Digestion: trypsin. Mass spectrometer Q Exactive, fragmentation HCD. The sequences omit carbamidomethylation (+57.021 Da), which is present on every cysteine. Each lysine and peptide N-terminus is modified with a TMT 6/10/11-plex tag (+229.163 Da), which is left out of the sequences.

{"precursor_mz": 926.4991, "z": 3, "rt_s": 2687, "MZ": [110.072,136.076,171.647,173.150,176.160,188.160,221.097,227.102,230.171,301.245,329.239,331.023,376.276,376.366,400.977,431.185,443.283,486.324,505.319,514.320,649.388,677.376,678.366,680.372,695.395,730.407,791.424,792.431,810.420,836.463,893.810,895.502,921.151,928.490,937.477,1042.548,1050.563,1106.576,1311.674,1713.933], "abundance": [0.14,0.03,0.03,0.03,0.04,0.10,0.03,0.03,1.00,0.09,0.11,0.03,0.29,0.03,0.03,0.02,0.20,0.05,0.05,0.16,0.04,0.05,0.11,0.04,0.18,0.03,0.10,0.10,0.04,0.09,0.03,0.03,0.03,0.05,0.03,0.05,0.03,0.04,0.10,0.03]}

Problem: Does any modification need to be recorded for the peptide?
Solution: Yes. What should be reported: oxidation to kynurenine on W15.

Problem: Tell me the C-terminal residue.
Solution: The residue is lysine (K).

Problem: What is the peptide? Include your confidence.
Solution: VNAYNLSDNVYKQDW(+3.99)EK (confidence 90%)

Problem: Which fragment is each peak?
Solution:
| m/z | ion |
|---|---|
| 136.076 | Imm-Y |
| 230.171 | intact tag |
| 301.245 | a1 |
| 329.239 | b1 |
| 376.276 | y1 |
| 443.283 | b2 |
| 486.324 | a3 |
| 505.319 | y2 |
| 514.320 | b3 |
| 649.388 | a4 |
| 677.376 | b4 |
| 678.366 | y3-17 |
| 695.395 | y3 |
| 791.424 | b5 |
| 810.420 | y4 |
| 836.463 | y9^2+ |
| 928.490 | y11-18^2+ |
| 1042.548 | y13-17^2+ |
| 1106.576 | b8 |